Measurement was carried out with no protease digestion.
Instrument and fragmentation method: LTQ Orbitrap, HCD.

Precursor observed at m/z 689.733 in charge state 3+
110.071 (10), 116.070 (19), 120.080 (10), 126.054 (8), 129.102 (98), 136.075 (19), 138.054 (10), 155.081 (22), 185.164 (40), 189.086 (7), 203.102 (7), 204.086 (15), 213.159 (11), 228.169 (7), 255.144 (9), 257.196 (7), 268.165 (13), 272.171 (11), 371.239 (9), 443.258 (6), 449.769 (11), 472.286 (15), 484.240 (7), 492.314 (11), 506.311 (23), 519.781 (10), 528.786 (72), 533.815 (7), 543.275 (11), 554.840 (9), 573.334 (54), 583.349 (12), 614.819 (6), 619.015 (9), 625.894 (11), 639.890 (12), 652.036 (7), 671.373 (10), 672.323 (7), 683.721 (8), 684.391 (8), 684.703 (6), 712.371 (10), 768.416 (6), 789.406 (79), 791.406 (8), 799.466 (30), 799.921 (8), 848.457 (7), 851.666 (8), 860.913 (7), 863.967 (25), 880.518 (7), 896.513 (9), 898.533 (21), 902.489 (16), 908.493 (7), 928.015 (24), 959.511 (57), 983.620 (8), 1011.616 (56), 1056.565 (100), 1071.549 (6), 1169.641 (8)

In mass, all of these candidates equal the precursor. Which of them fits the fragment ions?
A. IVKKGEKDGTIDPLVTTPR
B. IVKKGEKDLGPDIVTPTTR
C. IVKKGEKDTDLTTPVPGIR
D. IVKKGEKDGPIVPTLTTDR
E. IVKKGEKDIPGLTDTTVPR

IVKKGEKDIPGLTDTTVPR, option E. Looking at matched b and y ions, we get 9 for A, 14 for B, 7 for C, 9 for D and 21 for E.

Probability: 99%
Fragment matches:
155.081,int. PG
185.164,a2
203.102,int. TT
213.159,b2
228.169,int. VK
255.144,y2-NH3
257.196,int. KK
268.165,int. IPG
272.171,y2
371.239,y3
443.258,int. KKGE
449.769,b8^2+
472.286,y4
484.240,int. PGLTD
506.311,b9^2+
519.781,y10-H2O^2+
528.786,y10^2+
554.840,b10^2+
573.334,y5
583.349,b11^2+
619.015,y17^3+
639.890,b12^2+
652.036,y18^3+
683.721,parent-H2O^3+
789.406,y7
791.406,y15-NH3^2+
799.921,y15^2+
863.967,y16^2+
880.518,b8-H2O
898.533,b8
902.489,y8
928.015,y17^2+
959.511,y9
983.620,a9
1011.616,b9
1056.565,y10
1169.641,y11